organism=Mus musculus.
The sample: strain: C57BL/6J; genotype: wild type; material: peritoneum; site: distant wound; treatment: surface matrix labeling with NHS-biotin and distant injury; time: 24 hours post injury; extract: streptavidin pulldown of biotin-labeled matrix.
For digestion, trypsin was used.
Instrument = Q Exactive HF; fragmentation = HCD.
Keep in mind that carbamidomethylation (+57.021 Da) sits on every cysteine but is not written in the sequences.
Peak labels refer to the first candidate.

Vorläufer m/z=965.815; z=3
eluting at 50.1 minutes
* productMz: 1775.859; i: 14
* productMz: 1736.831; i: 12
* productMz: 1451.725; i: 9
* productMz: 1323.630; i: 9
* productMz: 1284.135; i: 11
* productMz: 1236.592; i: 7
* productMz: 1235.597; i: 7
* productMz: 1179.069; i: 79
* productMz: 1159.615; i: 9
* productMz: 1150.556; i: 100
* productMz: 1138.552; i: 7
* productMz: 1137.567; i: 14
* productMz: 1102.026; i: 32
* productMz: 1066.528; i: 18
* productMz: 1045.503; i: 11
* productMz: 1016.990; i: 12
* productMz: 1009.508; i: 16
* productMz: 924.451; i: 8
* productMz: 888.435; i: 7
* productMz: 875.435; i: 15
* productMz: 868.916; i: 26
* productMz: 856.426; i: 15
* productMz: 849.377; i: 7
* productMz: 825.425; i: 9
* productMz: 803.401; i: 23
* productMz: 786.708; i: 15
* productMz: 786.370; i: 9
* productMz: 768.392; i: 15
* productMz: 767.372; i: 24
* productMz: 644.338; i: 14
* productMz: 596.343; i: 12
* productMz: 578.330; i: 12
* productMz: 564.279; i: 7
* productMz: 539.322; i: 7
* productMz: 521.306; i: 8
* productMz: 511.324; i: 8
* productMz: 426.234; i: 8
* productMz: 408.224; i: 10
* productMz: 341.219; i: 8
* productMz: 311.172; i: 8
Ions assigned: 768.392 y8, 825.425 y9, 1009.508 y11, 1066.528 y12, 1137.567 y13, 1323.630 y15, 1451.725 y16, 1736.831 y19, 868.916 y19²⁺, 1016.990 y23²⁺, 1045.503 y24²⁺, 1102.026 y25²⁺, 1150.556 y26²⁺, 1179.069 y27²⁺, 1235.597 y28²⁺, 1284.135 y29²⁺, 875.435 y30³⁺, 426.234 b5, 539.322 b6, 596.343 b7, 1159.615 b14, 311.172 b4-H2O, 408.224 b5-H2O, 521.306 b6-H2O, 578.330 b7-H2O, 511.324 a6
Peptide: GLTGPIGPP[+15.9949]GPAGAP[+15.9949]GDKGEAGPSGPP[+15.9949]GPTGAR
Posterior probability: 0.35
Alternatives: none of these, probability 0.65
Observed mass: 2894.423 Da